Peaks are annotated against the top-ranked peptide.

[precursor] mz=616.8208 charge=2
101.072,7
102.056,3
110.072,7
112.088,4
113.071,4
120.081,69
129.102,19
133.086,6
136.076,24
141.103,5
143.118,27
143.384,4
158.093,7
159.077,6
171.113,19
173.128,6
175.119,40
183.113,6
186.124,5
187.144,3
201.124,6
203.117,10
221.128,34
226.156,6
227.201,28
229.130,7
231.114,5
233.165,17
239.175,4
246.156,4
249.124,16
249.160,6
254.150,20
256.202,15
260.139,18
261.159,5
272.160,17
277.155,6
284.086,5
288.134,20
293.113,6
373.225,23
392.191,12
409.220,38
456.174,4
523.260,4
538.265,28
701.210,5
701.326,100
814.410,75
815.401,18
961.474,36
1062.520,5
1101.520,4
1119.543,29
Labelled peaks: y1 +R = 175.119, y2 +A = 246.156, y3 +Y = 409.220, y4 +E = 538.265, y5 +Y = 701.326, y6 +L = 814.410, y7 +F = 961.474, y8 +T = 1062.520, y9 +G = 1119.543, b2 +LG = 171.113, b3 +T = 272.160, y1-NH3 = 158.093, y2-NH3 = 229.130, y3-NH3 = 392.191, b3-H2O = 254.150, a2 = 143.118, int. GT = 159.077, int. TF-CO = 221.128, int. TF-H2O = 231.114, int. FL-CO = 233.165, int. TF = 249.124, int. LY-CO = 249.160, int. FL = 261.159, int. LY = 277.155, int. YE = 293.113, int. YEY = 456.174, imm(E) = 102.056, imm(R-NH3) = 112.088, imm(F) = 120.081, imm(Y) = 136.076
Rank 1: LGTFLYEYAR (0.99)
Mods: none
Bond coverage: 9 of 9
Source protein: Albumin (ALB, P49822)
Protein's organism: Canis lupus
Neutral mass: 1231.627 Da
Cleavage: one end was not made by the enzyme
Order taken from the database: none

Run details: Taxonomy: Canis lupus familiaris. Experimental condition: material: serum; extract: SCX elution 100 mM NH4HCO3. Digestion enzyme: trypsin. Measured on Q Exactive.